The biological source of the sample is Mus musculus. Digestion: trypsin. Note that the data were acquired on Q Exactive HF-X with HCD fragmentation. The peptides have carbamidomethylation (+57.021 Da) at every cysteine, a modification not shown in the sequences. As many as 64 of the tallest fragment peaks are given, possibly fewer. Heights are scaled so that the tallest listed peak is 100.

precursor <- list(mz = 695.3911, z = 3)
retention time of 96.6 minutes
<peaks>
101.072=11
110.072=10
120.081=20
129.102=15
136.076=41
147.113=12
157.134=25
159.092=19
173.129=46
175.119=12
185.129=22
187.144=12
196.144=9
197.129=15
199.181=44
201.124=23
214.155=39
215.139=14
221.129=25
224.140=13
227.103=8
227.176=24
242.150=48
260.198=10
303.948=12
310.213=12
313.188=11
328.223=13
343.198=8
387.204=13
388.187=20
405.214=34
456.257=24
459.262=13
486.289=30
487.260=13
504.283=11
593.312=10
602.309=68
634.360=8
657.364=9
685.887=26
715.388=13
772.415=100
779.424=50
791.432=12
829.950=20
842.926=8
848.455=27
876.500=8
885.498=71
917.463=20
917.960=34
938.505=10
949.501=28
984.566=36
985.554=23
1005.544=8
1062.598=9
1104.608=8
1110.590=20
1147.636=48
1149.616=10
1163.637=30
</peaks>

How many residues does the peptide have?
Its length is 20 residues.

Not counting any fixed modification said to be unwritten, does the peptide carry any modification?
None.

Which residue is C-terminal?
Residue: arginine (R).

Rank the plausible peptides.
  ALAGLTPEVQVEGLLHPSPR	almost certain

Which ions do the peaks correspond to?
101.072 = Imm-Q, 110.072 = Imm-H, 157.134 = a2, 175.119 = y1, 185.129 = b2, 313.188 = b4, 456.257 = y4, 593.312 = y5, 657.364 = y12-H2O^2, 779.424 = y14^2, 829.950 = y15^2, 876.500 = y8, 1005.544 = y9, 1104.608 = y10
Looks chimeric with: QLYVLGLPAMQR/2 at m/z 694.89, with 242.150 = b2, 405.214 = b3, 504.283 = b4, 602.309 = y5, 715.388 = y6, 772.415 = y7, 885.498 = y8, 984.566 = y9, 1147.636 = y10